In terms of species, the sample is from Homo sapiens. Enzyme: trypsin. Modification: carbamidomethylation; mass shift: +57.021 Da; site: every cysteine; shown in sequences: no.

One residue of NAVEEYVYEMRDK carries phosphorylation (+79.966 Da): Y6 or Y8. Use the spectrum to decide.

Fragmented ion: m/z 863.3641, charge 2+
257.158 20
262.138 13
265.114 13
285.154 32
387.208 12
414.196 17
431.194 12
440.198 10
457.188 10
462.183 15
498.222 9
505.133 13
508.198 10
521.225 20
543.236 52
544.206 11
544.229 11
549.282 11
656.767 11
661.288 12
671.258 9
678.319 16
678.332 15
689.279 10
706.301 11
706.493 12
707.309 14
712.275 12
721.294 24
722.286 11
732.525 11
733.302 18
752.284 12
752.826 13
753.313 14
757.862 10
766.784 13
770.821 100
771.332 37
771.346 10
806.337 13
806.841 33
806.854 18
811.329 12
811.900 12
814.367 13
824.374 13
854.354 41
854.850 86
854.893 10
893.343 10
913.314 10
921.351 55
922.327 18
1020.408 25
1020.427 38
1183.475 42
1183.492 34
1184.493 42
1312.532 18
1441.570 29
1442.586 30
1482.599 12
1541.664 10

Putting the modification on Y8 matches b6 at 706.301, y6 at 921.351 and y7 at 1020.427; putting it on Y6 does not. The peptide is NAVEEYVY(ph)EMRDK, with the modification on Y8.

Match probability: 0.99
Marked peaks: 257.16 (a3), 262.14 (y2), 285.15 (b3), 414.20 (b4), 521.23 (internal-VEEY), 543.24 (b5), 549.28 (y4), 656.77 (y9^2), 661.29 (y5-NH3), 678.32 (y5), 689.28 (b6-NH3), 706.30 (b6), 712.28 (y10-H2O^2), 721.29 (y10^2), 770.82 (y11^2), 806.34 (y12^2), 814.37 (parent-H3PO4^2), 854.35 (parent-H2O^2), 854.85 (parent-NH3^2), 921.35 (y6), 1020.43 (y7), 1183.49 (y8), 1184.49 (y8+i), 1312.53 (y9), 1441.57 (y10), 1442.59 (y10+i)